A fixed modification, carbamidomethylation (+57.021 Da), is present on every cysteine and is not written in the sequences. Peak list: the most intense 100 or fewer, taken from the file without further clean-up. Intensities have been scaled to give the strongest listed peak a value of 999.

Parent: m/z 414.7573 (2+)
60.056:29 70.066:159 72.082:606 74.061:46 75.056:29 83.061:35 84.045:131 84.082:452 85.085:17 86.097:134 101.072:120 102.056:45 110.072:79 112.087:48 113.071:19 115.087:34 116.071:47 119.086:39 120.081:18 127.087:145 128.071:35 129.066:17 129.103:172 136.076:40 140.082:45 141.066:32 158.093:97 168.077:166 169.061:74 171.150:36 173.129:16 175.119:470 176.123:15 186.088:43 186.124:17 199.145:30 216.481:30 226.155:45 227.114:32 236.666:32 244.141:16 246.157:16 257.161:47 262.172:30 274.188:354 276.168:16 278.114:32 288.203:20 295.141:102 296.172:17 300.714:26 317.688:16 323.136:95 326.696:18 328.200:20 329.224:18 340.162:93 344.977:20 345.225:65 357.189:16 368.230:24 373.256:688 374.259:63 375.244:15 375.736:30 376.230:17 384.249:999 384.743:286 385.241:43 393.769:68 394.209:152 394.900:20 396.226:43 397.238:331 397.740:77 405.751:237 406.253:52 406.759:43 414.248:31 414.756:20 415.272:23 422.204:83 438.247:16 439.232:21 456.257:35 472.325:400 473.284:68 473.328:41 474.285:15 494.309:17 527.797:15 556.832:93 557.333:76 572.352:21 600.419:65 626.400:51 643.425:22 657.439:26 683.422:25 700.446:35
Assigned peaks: 175.119 is y1 +R, 274.188 is y2 +V, 373.256 is y3 +V, 472.325 is y4 +V, 236.666 is y4^2, 643.425 is y5 +K[Carbamyl], 700.446 is y6 +G, 186.088 is b2 +QG, 357.189 is b3 +K[Carbamyl], 456.257 is b4 +V, 257.161 is y2-NH3, 626.400 is y5-NH3, 683.422 is y6-NH3, 168.077 is b2-H2O, 169.061 is b2-NH3, 340.162 is b3-NH3, 438.247 is b4-H2O, 439.232 is b4-NH3, 101.072 is a1, 158.093 is a2, 405.751 is p-H2O^2, 414.756 is p^2, 171.150 is int(VV-CO), 199.145 is int(VV), 328.200 is int(GK[Carbamyl]V), 72.082 is immonium V, 84.045 is immonium Q-NH3, 112.087 is immonium R-NH3, 176.123 is y1 iso1, 374.259 is y3 iso1, 406.253 is p-H2O^2 iso1, 473.328 is y4 iso1
ID: QGK[Carbamyl]VVVR (90%)
Calculated monoisotopic mass: 827.4977 Da
Mass error: +2.8 ppm
Explained intensity: 45%
Bonds covered: 6 of 6
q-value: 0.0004
Residues the ladder does not order: none

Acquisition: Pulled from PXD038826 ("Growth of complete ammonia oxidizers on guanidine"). Organism(s): Candidatus Nitrospira inopinata. Digestion was done with trypsin. The mass spectrometer used was Q Exactive HF, with HCD as the fragmentation method.